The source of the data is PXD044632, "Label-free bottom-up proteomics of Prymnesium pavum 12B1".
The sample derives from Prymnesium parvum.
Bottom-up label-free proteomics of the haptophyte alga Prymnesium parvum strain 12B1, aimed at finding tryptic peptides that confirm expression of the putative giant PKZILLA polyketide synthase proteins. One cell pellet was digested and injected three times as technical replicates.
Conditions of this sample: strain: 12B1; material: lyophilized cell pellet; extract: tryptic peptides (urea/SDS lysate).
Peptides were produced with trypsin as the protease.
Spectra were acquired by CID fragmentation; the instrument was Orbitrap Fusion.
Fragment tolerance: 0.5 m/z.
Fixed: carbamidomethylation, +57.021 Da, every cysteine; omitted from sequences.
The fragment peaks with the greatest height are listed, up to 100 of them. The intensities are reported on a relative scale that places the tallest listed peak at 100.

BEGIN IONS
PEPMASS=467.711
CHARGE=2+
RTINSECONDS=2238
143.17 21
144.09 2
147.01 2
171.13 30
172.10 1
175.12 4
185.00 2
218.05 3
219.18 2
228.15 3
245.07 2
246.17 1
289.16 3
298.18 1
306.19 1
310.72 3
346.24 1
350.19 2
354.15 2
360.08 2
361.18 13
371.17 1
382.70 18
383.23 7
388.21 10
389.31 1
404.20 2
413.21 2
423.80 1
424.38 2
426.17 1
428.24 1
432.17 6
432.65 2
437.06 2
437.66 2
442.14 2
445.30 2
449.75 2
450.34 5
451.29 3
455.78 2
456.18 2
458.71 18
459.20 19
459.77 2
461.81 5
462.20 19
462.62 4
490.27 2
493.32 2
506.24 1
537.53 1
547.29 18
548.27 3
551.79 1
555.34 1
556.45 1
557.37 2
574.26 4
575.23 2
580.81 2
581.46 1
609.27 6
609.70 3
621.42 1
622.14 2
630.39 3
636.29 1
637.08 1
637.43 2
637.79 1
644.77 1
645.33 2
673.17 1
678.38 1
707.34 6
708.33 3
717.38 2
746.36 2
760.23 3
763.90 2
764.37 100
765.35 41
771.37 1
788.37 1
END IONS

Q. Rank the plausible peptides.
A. AVGCGEWR
Confidence: near certain, 99%

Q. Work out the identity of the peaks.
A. 143.17 a2 | 171.13 b2 | 175.12 y1 | 228.15 b3 | 354.15 y5++ | 361.18 y2 | 382.70 y6++ | 388.21 b4 | 389.31 b4 isotope | 432.17 y7++ | 458.71 precursor-H2O++ | 490.27 y3 | 547.29 y4 | 548.27 y4 isotope | 574.26 b6 | 575.23 b6 isotope | 707.34 y5 | 708.33 y5 isotope | 746.36 y6-H2O | 760.23 b7 | 764.37 y6 | 765.35 y6 isotope

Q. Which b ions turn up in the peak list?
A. b2, b3, b4, b6 and b7.

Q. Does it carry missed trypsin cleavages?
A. It has none.

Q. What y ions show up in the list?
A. y1, y2, y3, y4, y5, y6 and y7.

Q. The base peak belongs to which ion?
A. You are looking at y6 at m/z 764.37, which corresponds to the last 6 residues (GCGEWR), charge 1+.